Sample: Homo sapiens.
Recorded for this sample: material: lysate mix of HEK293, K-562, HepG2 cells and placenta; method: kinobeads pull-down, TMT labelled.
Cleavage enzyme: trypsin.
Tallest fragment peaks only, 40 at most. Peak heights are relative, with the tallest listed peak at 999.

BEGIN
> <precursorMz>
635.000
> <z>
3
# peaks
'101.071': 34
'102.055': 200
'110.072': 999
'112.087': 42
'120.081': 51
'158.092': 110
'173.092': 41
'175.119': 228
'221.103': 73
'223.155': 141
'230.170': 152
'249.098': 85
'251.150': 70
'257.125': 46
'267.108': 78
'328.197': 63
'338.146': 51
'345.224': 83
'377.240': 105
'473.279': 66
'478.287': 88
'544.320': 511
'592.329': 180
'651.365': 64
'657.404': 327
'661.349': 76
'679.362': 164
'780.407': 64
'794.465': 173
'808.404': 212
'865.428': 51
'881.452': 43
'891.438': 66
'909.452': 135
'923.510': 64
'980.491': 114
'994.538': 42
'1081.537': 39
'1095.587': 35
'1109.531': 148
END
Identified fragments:
175.119: y1 +R
345.224: y3 +GL
473.279: y4 +Q
544.320: y5 +A
657.404: y6 +I
794.465: y7 +H
923.510: y8 +E
994.538: y9 +A
1095.587: y10 +T
377.240: b1 +(tmt)-F
478.287: b2 +T
592.329: b3 +N
679.362: b4 +S
808.404: b5 +E
909.452: b6 +T
980.491: b7 +A
1109.531: b8 +E
158.092: y1-NH3
328.197: y3-NH3
661.349: b4-H2O
891.438: b6-H2O
651.365: a4
780.407: a5
881.452: a6
1081.537: a8
173.092: int(TA)
223.155: int(HI-CO)
249.098: int(EH-H2O)
251.150: int(HI)
257.125: int(AQG)
267.108: int(EH)
338.146: int(AEH)
101.071: Imm-Q
102.055: Imm-E
110.072: Imm-H
112.087: Imm-R-NH3
120.081: Imm-F
230.170: cleaved tag
Candidate: (tmt)-FTNSETAEHIAQGLR
P(correct): 99%
PTMs: a TMT 6/10/11-plex tag on the N-terminus | Bonds covered: 13 of 14 | From protein: Tyrosine-protein kinase BTK (BTK, Q06187) | Taxon: Homo sapiens | Measured neutral mass: 1901.978 Da | Residues the ladder does not order: G13-L14